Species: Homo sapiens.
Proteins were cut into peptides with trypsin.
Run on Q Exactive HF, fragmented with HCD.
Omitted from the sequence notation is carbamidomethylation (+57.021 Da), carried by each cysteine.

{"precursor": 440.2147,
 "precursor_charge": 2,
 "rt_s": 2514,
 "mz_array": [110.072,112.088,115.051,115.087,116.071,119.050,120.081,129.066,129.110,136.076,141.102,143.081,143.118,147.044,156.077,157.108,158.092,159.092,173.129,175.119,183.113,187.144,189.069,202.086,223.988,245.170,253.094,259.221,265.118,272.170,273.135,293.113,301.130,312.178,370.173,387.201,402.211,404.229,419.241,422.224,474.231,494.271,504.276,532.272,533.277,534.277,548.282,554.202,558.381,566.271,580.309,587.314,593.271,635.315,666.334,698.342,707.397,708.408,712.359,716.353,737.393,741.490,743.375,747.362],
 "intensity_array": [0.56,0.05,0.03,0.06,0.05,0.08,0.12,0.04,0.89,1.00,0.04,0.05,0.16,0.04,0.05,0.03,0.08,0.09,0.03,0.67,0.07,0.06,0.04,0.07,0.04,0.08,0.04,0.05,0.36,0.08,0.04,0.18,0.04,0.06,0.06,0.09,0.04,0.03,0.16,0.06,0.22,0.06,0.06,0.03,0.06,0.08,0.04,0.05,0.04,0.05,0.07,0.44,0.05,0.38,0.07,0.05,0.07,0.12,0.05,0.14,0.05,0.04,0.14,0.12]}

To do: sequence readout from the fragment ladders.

Charge 2+ and m/z 440.2147 put the neutral mass of the precursor at 878.415 Da.

y series, read from the C-terminus, beginning at water plus a proton (19.018):
y1 175.119: +156.101 = R
y3 387.201: +212.082 = a gap (could be D + P, in either order)
y4 474.231: +87.030 = S
y5 587.314: +113.083 = L/I
y6 716.353: +129.039 = E
Delta mass, final y ion to intact peptide (MH+): 163.07 = Y

Combined: YELS[212.082]R. These steps give only the mass of each gap. Any L could be I.

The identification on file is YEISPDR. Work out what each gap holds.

PD accounts for the 212.082 gap (calc. 212.080).
The whole peptide comes to 878.413 Da, against 878.415 measured.

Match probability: 99%
Ion assignments: imm. R-NH3 112.088; imm. Y 136.076; y1-H2O 157.108; y1-NH3 158.092; y1 175.119; a2 265.118; b2 293.113; y3-NH3 370.173; y3 387.201; y4 474.231; y5 587.314; y6-H2O 698.342; y6 716.353